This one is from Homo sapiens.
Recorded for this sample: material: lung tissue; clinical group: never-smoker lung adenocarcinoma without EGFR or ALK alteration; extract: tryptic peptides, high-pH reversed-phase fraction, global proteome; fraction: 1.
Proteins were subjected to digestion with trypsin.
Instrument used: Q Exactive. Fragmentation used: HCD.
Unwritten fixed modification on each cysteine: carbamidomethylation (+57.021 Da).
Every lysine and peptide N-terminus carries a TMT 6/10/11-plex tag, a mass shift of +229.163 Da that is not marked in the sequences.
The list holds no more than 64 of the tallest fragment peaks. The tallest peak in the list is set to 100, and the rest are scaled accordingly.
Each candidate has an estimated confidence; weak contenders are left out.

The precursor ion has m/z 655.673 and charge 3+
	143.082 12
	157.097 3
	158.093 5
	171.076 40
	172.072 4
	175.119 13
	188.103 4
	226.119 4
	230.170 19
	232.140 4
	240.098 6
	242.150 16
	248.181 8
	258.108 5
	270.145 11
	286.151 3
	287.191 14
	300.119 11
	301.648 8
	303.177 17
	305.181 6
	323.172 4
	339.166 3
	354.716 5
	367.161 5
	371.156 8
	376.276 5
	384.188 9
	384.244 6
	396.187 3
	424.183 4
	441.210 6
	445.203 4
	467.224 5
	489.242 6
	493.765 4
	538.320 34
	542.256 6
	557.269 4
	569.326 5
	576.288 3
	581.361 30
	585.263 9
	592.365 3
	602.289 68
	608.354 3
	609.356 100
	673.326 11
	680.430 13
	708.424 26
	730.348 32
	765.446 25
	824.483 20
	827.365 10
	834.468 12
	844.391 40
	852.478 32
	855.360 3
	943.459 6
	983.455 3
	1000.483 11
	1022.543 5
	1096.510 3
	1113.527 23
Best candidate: GPPGAVGSP(+15.99)GVNGAP(+15.99)GEAGR
Confidence in the match: highly likely, 90%
Calculated monoisotopic mass: 1963.9915 Da; Bonds covered: 17 of 19; From protein: Collagen alpha-2(I) chain (COL1A2, P08123); Residues: 907-926; Observed mass: 1963.997 Da
Ion assignments: 175.119 = y1 | 232.140 = y2 | 303.177 = y3 | 489.242 = y5 | 602.289 = y6 | 301.648 = y6^2 | 673.326 = y7 | 730.348 = y8 | 844.391 = y9 | 943.459 = y10 | 1000.483 = y11 | 1113.527 = y12 | 557.269 = y12^2 | 287.191 = b1 | 384.244 = b2 | 538.320 = b4 | 609.356 = b5 | 708.424 = b6 | 765.446 = b7 | 852.478 = b8 | 1022.543 = b10 | 158.093 = y1-NH3 | 286.151 = y3-NH3 | 585.263 = y6-NH3 | 827.365 = y9-NH3 | 983.455 = y11-NH3 | 1096.510 = y12-NH3 | 834.468 = b8-H2O | 581.361 = a5 | 680.430 = a6 | 824.483 = a8 | 143.082 = int. P(+15.99)G-CO | 157.097 = int. VG | 171.076 = int. P(+15.99)G | 172.072 = int. NG | 226.119 = int. PGA | 240.098 = int. GSP(+15.99)-H2O | 258.108 = int. GSP(+15.99) | 270.145 = int. P(+15.99)GV | 300.119 = int. P(+15.99)GE | 323.172 = int. PPGA | 371.156 = int. AP(+15.99)GE | 384.188 = int. P(+15.99)GVN | 441.210 = int. P(+15.99)GVNG | 230.170 = tag ion